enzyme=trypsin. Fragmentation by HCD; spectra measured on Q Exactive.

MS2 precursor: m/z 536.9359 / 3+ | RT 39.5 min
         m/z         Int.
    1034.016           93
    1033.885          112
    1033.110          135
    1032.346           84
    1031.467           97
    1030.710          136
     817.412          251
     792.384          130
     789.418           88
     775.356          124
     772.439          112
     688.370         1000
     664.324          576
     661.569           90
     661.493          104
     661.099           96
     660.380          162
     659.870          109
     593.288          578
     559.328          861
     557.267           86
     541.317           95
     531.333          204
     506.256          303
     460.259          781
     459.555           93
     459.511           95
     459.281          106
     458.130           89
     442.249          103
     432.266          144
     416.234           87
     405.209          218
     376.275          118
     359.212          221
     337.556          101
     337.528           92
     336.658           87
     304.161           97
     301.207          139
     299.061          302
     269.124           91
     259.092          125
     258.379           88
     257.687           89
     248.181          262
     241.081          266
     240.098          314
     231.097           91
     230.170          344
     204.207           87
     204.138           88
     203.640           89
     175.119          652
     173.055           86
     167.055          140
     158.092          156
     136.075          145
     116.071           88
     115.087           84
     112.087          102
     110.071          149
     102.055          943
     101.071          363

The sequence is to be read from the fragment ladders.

The precursor has m/z 536.9359 and charge 3+, which gives a neutral mass of 1607.786 Da.

y ions read from the C-terminal end; the starting point is water plus a proton (19.018):
y1 175.119: +156.101 = R
y2 304.161: +129.042 = E
y3 405.209: +101.048 = T
y4 506.256: +101.047 = T
y5 593.288: +87.032 = S
y6 664.324: +71.036 = A
y7 792.384: +128.060 = Q
Beyond the last y ion, up to the whole peptide (MH+): 816.41 = a gap of unknown composition

b ions, from the N-terminus, starting at a proton (1.007):
b1 359.212: +358.205 = E with the terminal +229.16
b2 460.259: +101.047 = T
b3 559.328: +99.069 = V
b4 688.370: +129.042 = E
b5 817.412: +129.042 = E

Match: (+229.16)-ETVEEQASTTER, calculated mass 1607.784 Da.

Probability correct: 99%
Peaks accounted for:
b4: 688.37
imm. E: 102.06
b3: 559.33
b2: 460.26
y1: 175.12
y5: 593.29
y6: 664.32
imm. Q: 101.07
tag ion: 230.17
y4: 506.26
internal-EE-H2O: 241.08
b5: 817.41
b1: 359.21
y3: 405.21
a3: 531.33
a4: 660.38
y1-NH3: 158.09
a2: 432.27
y7: 792.38
internal-EE: 259.09
y7-NH3: 775.36
b2-H2O: 442.25
imm. R-NH3: 112.09
y2: 304.16
b3-H2O: 541.32
internal-TE: 231.10
a5: 789.42